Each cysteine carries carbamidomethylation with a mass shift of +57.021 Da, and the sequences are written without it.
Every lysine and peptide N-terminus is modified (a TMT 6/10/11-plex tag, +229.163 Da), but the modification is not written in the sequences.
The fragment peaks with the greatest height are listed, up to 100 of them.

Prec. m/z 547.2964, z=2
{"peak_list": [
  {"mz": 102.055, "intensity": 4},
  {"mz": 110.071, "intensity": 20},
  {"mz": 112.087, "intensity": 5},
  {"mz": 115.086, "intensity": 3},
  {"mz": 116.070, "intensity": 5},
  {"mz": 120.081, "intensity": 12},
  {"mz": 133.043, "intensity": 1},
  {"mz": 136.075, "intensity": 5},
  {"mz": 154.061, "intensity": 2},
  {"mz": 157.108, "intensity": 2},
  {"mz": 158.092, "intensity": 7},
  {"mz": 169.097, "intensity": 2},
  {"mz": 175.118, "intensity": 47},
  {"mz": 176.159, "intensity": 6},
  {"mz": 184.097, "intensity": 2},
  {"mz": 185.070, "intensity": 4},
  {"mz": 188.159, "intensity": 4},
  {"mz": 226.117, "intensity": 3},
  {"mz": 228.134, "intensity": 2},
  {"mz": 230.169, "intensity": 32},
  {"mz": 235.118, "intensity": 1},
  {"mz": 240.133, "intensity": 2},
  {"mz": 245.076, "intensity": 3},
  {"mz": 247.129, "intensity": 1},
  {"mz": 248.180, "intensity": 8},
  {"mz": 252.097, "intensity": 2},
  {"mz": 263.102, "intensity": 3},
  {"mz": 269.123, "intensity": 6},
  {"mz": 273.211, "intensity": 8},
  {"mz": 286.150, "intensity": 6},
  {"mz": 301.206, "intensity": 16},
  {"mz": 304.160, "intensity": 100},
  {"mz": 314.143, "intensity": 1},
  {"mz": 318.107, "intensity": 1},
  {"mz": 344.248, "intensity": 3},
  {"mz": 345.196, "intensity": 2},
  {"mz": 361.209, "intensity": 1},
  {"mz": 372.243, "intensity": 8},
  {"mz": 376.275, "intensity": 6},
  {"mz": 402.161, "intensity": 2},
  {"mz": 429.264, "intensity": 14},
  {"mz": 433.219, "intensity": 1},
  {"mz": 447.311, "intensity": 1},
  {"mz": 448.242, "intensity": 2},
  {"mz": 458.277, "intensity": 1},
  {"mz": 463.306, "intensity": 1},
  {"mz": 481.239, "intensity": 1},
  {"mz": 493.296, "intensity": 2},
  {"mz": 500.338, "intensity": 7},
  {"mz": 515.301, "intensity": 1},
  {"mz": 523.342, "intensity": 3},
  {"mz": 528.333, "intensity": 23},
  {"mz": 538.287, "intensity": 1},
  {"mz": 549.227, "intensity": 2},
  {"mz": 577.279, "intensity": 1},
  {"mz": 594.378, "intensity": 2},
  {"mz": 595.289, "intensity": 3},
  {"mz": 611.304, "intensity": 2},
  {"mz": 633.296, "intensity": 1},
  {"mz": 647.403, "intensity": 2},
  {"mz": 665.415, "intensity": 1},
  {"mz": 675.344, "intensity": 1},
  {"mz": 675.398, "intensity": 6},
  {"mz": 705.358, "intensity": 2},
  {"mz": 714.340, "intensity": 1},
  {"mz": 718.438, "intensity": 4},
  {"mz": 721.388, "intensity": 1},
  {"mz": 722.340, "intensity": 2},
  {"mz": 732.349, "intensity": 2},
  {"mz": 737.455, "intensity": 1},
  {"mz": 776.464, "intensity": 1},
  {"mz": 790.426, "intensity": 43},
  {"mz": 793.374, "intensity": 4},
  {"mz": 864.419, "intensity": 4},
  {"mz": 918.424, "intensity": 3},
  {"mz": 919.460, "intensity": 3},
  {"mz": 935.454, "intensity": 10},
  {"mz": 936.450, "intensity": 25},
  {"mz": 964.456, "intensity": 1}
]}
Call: AAGVFDER
How sure: confident, 99%
Also possible: none
Modifications: only the fixed ones
Theoretical neutral mass: 1092.5767 Da
Precursor error: +1.4 ppm
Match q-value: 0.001
Protein match: Uncharacterized protein (NEMVEDRAFT_v1g177548, A7RGF6)
Protein's organism: Nematostella vectensis
Stretches of unproven order: none
Interpreted peaks:
175.118,y(1)
304.160,y(2)
722.340,y(6)
793.374,y(7)
301.206,b(1)
372.243,b(2)
429.264,b(3)
528.333,b(4)
675.398,b(5)
790.426,b(6)
919.460,b(7)
157.108,y(1)-H2O
158.092,y(1)-NH3
286.150,y(2)-H2O
402.161,y(3)-NH3
549.227,y(4)-NH3
273.211,a(1)
344.248,a(2)
500.338,a(4)
647.403,a(5)
538.287,precursor-H2O++
228.134,internal AGV
245.076,internal DE
263.102,internal FD
102.055,immonium E
112.087,immonium R-NH3
120.081,immonium F
230.169,cleaved tag

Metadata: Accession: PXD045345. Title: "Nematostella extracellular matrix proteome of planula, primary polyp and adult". Organism: Nematostella vectensis. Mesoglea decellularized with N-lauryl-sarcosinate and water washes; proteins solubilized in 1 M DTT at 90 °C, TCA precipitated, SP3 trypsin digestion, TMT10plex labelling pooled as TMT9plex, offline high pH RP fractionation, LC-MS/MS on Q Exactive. Recorded for this sample: material: decellularized mesoglea (extracellular matrix). The protease used was trypsin. Instrument = Q Exactive.